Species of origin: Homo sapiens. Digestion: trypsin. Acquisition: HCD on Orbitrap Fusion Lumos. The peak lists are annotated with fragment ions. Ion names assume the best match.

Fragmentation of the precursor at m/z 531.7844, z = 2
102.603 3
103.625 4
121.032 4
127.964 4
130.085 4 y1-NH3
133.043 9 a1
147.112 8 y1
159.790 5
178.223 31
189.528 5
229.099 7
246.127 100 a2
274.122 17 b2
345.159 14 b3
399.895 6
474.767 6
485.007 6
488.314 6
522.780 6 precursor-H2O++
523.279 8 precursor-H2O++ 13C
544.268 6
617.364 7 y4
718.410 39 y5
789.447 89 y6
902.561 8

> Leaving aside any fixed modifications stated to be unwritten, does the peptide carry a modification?
Yes, it bears carbamidomethylation on C1 and a diglycine remnant of ubiquitin on K6.

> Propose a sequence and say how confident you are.
C[+57.0215]LATEK[+114.0429]VK
Chance of being right: 98%

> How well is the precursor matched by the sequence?
Referenced to the computed m/z of 531.7842, the error is +0.3 ppm.

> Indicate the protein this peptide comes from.
Ubiquitin carboxyl-terminal hydrolase 5 (USP5, P45974), residues 471 to 478.